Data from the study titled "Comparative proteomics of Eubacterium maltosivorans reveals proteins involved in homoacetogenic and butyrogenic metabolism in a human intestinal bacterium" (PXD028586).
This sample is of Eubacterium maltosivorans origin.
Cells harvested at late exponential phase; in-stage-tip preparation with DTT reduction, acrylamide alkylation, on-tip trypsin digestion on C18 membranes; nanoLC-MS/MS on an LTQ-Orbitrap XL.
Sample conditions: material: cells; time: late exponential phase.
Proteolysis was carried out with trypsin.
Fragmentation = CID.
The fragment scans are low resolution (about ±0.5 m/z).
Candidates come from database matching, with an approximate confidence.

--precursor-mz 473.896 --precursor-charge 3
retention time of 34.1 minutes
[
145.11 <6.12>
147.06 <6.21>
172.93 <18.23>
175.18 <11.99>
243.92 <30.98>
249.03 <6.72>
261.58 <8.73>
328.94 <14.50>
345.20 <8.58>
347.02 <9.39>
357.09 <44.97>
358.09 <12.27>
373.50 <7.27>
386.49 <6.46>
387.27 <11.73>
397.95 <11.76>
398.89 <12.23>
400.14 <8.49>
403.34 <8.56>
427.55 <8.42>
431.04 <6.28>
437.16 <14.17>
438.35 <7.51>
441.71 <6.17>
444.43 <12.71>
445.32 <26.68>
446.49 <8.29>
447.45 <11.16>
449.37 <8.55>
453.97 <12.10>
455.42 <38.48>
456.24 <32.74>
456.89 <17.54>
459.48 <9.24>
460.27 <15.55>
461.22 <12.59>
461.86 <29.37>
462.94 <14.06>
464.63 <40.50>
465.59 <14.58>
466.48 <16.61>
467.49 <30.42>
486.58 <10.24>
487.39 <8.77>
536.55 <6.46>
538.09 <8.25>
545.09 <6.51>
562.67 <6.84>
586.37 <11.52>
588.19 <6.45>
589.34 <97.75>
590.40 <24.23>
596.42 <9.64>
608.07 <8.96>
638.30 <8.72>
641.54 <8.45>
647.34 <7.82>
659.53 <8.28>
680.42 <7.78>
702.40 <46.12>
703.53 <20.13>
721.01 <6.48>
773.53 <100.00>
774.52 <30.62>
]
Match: AC(+71.04)VDAGWVEKDR
How sure: 90%
Formula: C60H94N18O20S; Theoretical neutral mass: 1418.6612 Da; Precursor neutral mass: 1418.666 Da; Order not shown by the fragments: A1-V3, W7-V8, E9-D11
Peak identities:
[
145.11 <6.12> ?
147.06 <6.21> ?
172.93 <18.23> ?
175.18 <11.99> y1
243.92 <30.98> ?
249.03 <6.72> ?
261.58 <8.73> ?
328.94 <14.50> ?
345.20 <8.58> b3
347.02 <9.39> ?
357.09 <44.97> ?
358.09 <12.27> ?
373.50 <7.27> ?
386.49 <6.46> ?
387.27 <11.73> ?
397.95 <11.76> ?
398.89 <12.23> ?
400.14 <8.49> ?
403.34 <8.56> ?
427.55 <8.42> ?
431.04 <6.28> ?
437.16 <14.17> b8²⁺
438.35 <7.51> ?
441.71 <6.17> ?
444.43 <12.71> ?
445.32 <26.68> y7²⁺
446.49 <8.29> ?
447.45 <11.16> ?
449.37 <8.55> ?
453.97 <12.10> ?
455.42 <38.48> ?
456.24 <32.74> ?
456.89 <17.54> ?
459.48 <9.24> ?
460.27 <15.55> b4
461.22 <12.59> ?
461.86 <29.37> ?
462.94 <14.06> ?
464.63 <40.50> ?
465.59 <14.58> ?
466.48 <16.61> ?
467.49 <30.42> ?
486.58 <10.24> ?
487.39 <8.77> ?
536.55 <6.46> ?
538.09 <8.25> ?
545.09 <6.51> ?
562.67 <6.84> ?
586.37 <11.52> ?
588.19 <6.45> b6
589.34 <97.75> ?
590.40 <24.23> ?
596.42 <9.64> ?
608.07 <8.96> ?
638.30 <8.72> ?
641.54 <8.45> ?
647.34 <7.82> ?
659.53 <8.28> ?
680.42 <7.78> ?
702.40 <46.12> ?
703.53 <20.13> ?
721.01 <6.48> ?
773.53 <100.00> ?
774.52 <30.62> ?
]